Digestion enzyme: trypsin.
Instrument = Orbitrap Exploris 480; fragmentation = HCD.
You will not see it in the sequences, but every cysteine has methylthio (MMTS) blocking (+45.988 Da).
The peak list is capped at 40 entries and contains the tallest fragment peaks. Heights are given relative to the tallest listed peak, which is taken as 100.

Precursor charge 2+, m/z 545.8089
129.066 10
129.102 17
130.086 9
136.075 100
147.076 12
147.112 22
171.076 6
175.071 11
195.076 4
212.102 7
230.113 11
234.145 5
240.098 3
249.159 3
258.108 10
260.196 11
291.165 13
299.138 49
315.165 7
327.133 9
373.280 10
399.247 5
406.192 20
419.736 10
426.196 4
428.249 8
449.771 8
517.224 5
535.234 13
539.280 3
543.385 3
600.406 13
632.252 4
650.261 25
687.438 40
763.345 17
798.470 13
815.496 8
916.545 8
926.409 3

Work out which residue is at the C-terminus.
Lysine, written K.

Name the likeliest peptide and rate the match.
SSTQSGGILLK
Chance of being right: 0.99
Could also be: n/a

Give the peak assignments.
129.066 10 ?
129.102 17 y1-H2O
130.086 9 y1-NH3
136.075 100 ?
147.076 12 a2
147.112 22 y1
171.076 6 ?
175.071 11 b2
195.076 4 ?
212.102 7 ?
230.113 11 ?
234.145 5 ?
240.098 3 ?
249.159 3 ?
258.108 10 b3-H2O
260.196 11 y2
291.165 13 ?
299.138 49 ?
315.165 7 int(SGGI)
327.133 9 ?
373.280 10 y3
399.247 5 y8-H2O(2+)
406.192 20 ?
419.736 10 ?
426.196 4 ?
428.249 8 ?
449.771 8 y9-H2O(2+)
517.224 5 ?
535.234 13 ?
539.280 3 ?
543.385 3 y5
600.406 13 y6
632.252 4 ?
650.261 25 ?
687.438 40 y7
763.345 17 ?
798.470 13 y8-NH3
815.496 8 y8
916.545 8 y9
926.409 3 ?